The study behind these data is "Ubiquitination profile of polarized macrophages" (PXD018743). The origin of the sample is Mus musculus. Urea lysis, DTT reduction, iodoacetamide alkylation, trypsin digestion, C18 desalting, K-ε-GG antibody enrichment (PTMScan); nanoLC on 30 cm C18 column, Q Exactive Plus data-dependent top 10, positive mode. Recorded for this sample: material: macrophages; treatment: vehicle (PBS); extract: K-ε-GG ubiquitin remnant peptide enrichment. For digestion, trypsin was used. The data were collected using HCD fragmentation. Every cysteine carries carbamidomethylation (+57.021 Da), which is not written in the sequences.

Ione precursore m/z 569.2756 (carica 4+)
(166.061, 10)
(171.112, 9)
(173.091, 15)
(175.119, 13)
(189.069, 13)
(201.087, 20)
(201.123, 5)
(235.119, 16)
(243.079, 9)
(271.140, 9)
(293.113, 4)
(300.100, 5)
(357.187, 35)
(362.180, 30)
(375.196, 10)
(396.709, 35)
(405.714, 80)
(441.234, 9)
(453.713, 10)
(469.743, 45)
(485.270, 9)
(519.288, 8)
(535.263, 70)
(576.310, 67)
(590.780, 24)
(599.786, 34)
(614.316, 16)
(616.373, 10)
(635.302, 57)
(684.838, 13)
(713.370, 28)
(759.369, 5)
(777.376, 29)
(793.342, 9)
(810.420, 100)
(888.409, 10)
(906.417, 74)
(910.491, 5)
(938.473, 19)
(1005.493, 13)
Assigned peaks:
- internal-VA, 171.112
- internal-AE-CO, 173.091
- y1, 175.119
- internal-MG, 189.069
- internal-AE, 201.087
- internal-PH, 235.119
- internal-EY, 293.113
- y7²⁺, 357.187
- y8-H2O²⁺, 396.709
- y8²⁺, 405.714
- y9²⁺, 441.234
- b6²⁺, 453.713
- y10²⁺, 469.743
- b3, 485.270
- y5, 519.288
- y11²⁺, 535.263
- y6, 576.310
- y12-H2O²⁺, 590.780
- y12²⁺, 599.786
- b4, 614.316
- y13²⁺, 635.302
- y14²⁺, 684.838
- y7, 713.370
- b5-H2O, 759.369
- b5, 777.376
- y8, 810.420
- b6-H2O, 888.409
- b6, 906.417
- y10, 938.473
- b7, 1005.493
Top hit: IK(+114.04)EEYEVAEMGAPHGSASVR - 0.99
Calculated mass: 2273.0746 Da
Precursor error: -0.6 ppm
Matched intensity: 89%
From protein: Interferon-induced transmembrane protein 3 (Ifitm3, Q9CQW9)
Species: Mus musculus
Measured neutral mass: 2273.073 Da
Stretches of unproven order: I1-E3, S16-V19